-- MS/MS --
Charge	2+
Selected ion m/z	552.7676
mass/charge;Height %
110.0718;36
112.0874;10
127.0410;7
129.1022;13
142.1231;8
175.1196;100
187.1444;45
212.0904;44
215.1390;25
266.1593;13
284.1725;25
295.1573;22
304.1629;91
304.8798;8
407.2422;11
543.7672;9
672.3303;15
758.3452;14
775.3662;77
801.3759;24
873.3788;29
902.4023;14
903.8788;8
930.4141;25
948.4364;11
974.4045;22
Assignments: y1 +R 175.1196; y2 +E 304.1629; y4++ +RE 295.1573; y6 +GE 775.3662; b2 +LT 215.1390; b6 672.3303; b7 +E 801.3759; b8 +E 930.4141; y6-NH3 758.3452; y7-NH3 873.3788; y8-NH3 974.4045; a2 187.1444; precursor-H2O++ 543.7672; imm R-NH3 112.0874
Best hit: LTDGEREER (firm)
Modifications: none
Chemical formula: C43H73N15O19
Theoretical neutral mass: 1103.5207 Da
Error: -0.1 ppm
Share of listed intensity explained: 72%
Cleavages seen: 6 of 8
Species: Bacillus subtilis
Order taken from the database: L1-T2, G4-E5

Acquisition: The sample comes from Bacillus subtilis subsp. subtilis str. 168. The peptides come from proteins digested with trypsin. Acquisition was done on Q Exactive.